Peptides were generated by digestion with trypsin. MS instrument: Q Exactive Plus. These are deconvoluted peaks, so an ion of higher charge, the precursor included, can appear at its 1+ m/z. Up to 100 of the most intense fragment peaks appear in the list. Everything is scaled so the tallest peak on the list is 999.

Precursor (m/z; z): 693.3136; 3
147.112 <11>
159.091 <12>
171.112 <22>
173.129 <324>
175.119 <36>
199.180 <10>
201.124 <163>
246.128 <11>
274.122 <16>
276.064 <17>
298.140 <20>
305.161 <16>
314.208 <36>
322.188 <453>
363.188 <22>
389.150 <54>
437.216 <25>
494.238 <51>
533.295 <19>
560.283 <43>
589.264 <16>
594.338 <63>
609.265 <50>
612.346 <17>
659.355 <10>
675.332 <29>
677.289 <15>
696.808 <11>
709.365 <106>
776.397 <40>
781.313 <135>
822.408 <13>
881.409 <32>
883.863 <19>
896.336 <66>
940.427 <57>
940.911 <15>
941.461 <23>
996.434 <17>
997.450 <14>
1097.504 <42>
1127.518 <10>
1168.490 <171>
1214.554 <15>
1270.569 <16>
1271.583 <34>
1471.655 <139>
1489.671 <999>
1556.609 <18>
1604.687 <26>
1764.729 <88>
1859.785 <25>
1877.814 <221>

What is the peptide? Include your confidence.
TVLC[Carbamidomethyl]DPPRKDN[Deamidated]GDDGDFR - 99%

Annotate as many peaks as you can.
173.129 → a2+
175.119 → y1+
201.124 → b2+
246.128 → int LC[Carbamidomethyl]-CO
274.122 → int LC[Carbamidomethyl]
276.064 → int C[Carbamidomethyl]D
305.161 → y2-NH3+
314.208 → b3+
322.188 → y2+
389.150 → int LC[Carbamidomethyl]D
437.216 → y3+
494.238 → y4+
589.264 → b5+
594.338 → int PPRKD
609.265 → y5+
696.808 → y12++
709.365 → int PPRKDN[Deamidated]
781.313 → y7+
896.336 → y8+
1471.655 → y13-H2O+
1489.671 → y13+
1604.687 → y14+
1764.729 → y15+
1877.814 → y16+

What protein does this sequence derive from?
Erythronate-4-phosphate dehydrogenase (pdxB, A0A7H8UEI9), residues 142 to 159.

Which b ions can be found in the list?
b2, b3 and b5.

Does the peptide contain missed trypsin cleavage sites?
Yes: after R8 and K9 (2 in all).

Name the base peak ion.
At m/z 1489.671: y13+, corresponding to the last 13 residues (PPRKDNGDDGDFR), charge 1+.